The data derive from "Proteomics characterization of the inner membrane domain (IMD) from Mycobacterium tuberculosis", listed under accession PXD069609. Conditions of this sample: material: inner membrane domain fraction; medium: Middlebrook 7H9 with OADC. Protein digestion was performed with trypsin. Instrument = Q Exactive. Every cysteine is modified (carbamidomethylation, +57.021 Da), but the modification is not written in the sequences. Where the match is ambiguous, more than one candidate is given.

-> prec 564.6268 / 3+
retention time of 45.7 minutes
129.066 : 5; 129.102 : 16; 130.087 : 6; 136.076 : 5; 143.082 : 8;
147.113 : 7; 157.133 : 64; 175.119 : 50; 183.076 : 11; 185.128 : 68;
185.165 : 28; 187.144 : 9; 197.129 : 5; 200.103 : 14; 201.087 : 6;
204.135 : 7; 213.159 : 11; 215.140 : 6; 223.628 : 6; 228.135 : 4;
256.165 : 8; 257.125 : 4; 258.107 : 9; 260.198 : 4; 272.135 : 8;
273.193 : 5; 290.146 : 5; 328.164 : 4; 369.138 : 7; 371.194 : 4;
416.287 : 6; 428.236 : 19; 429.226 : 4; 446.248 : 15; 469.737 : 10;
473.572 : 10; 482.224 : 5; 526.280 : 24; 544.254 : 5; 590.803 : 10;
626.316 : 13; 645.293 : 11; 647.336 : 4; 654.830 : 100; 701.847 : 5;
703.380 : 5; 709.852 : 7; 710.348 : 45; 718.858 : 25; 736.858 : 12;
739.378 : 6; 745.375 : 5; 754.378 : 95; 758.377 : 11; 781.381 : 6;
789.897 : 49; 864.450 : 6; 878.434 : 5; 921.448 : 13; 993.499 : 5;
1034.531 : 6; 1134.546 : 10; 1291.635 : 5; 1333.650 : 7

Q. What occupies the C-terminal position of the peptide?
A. Arginine, i.e. R.

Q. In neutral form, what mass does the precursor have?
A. The m/z less the proton mass (1.00728), all multiplied by 3, is 1690.859 Da.

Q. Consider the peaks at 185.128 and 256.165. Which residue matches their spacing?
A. The step is 71.037; alanine (A) has residue mass 71.037 and matches it.

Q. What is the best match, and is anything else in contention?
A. LAAQGAELYLTDRDR
Reliability: firm

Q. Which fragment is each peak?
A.
* 129.066 = int(GA)
* 136.076 = immonium Y
* 143.082 = int(AA)
* 157.133 = a2
* 175.119 = y1
* 183.076 = int(AE-H2O)
* 185.128 = b2
* 187.144 = int(LT-CO)
* 197.129 = int(LT-H2O)
* 200.103 = int(AQ)
* 201.087 = int(AE)
* 215.140 = int(LT)
* 223.628 = y3++
* 256.165 = b3
* 257.125 = int(AQG)
* 258.107 = int(GAE)
* 272.135 = y2-H2O
* 290.146 = y2
* 328.164 = int(AAQG)
* 371.194 = int(GAEL)
* 428.236 = y3-H2O
* 446.248 = y3
* 469.737 = y7++
* 526.280 = y8++
* 590.803 = y9++
* 626.316 = y10++
* 645.293 = y5-NH3
* 654.830 = y11++
* 709.852 = y12-H2O++
* 710.348 = y12-NH3++
* 718.858 = y12++
* 745.375 = y13-H2O++
* 754.378 = y13++
* 758.377 = y6-NH3
* 781.381 = y14-NH3++
* 789.897 = y14++
* 921.448 = y7-NH3
* 1034.531 = y8-NH3
* 1291.635 = y11-NH3

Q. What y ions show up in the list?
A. y1, y2, y3, y7, y8, y9, y10, y11, y12, y13 and y14.

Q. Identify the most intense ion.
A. At m/z 654.830 the ion is y11++, which denotes the last 11 residues (GAELYLTDRDR), charge 2+.